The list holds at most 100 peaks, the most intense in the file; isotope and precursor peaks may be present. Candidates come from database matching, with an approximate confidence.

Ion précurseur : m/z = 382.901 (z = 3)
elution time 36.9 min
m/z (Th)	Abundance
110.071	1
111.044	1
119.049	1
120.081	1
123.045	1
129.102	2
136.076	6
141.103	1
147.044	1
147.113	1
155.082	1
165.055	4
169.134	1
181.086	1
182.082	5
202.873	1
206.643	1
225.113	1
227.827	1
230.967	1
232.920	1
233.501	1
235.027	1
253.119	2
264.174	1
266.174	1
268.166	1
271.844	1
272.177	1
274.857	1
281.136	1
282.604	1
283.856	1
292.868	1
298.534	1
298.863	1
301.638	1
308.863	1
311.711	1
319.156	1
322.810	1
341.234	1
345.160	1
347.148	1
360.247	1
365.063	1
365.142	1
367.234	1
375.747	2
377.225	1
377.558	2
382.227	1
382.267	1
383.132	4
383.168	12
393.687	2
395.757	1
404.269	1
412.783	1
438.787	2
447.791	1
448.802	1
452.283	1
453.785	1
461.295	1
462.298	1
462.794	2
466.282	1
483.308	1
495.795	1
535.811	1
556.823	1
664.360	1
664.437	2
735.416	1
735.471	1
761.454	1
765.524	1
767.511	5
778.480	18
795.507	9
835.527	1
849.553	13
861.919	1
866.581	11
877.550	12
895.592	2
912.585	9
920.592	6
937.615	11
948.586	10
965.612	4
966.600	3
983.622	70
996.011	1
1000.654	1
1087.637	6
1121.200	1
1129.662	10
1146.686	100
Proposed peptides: {"RVRIRNVAY": "very likely, 90%"}
Modifications: none; Elemental formula: C50H87N19O12; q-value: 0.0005; Protein match: Multifunctional procollagen lysine hydroxylase and glycosyltransferase LH3 (PLOD3, O60568); Protein positions: 237-245; Organism: Homo sapiens; Precursor neutral mass: 1145.681 Da; Residues whose order the peaks leave open: V2-R3, I4-R5
Matched peaks: 120.081 -> b2-NH3++; 136.076 -> Imm-Y; 182.082 -> y1; 206.643 -> b3++; 253.119 -> y2; 341.234 -> b5++; 377.225 -> p-NH3+++; 377.558 -> p-NH3+++ M+1; 438.787 -> b7-H2O++; 447.791 -> b7++; 483.308 -> b8++; 495.795 -> y8++; 664.437 -> b5-NH3; 735.416 -> y6; 767.511 -> a6; 778.480 -> b6-NH3; 795.507 -> b6; 877.550 -> b7-NH3; 937.615 -> a8; 948.586 -> b8-NH3; 965.612 -> b8; 1146.686 -> p

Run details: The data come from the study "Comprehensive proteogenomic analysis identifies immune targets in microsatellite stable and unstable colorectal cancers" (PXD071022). The specimen is from Homo sapiens. These are peptides measured without any protease digest. Spectra from Orbitrap Ascend.